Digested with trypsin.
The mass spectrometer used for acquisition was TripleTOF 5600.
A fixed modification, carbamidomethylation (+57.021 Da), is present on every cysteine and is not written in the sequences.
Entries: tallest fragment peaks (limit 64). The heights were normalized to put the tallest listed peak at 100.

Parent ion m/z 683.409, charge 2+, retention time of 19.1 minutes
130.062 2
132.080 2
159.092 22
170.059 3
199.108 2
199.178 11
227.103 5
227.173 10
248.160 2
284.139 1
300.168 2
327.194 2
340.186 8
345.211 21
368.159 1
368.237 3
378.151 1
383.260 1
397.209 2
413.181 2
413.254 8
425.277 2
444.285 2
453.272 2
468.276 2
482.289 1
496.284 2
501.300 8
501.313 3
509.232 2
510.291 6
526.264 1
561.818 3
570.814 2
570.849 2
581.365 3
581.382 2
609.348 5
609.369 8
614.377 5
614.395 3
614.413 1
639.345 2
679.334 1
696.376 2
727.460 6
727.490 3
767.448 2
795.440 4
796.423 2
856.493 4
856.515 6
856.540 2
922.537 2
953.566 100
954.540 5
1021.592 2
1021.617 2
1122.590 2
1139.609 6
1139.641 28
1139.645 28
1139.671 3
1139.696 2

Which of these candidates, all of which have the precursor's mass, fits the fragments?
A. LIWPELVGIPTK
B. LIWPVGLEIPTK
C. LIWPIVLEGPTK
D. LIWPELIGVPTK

The peptide is LIWPELIGVPTK (D). Matches (b and y ions) = 11 for A, 9 for B, 8 for C and 14 for D.

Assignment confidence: 99%
What each peak is: immonium W at 159.092; internal-PT at 199.108; a2 at 199.178; internal-PE at 227.103; b2 at 227.173; y2 at 248.160; internal-WP at 284.139; internal-IW at 300.168; internal-PEL at 340.186; y3 at 345.211; internal-WPE at 413.181; b3 at 413.254; y4 at 444.285; internal-PELI at 453.272; y9-H2O++ at 468.276; y5 at 501.300; internal-PELIG at 510.291; internal-IWPE at 526.264; y10-NH3++ at 561.818; y6 at 614.395; b5 at 639.345; y7 at 727.460; y8 at 856.515; b8 at 922.537; y9 at 953.566; b9 at 1021.617; y10 at 1139.645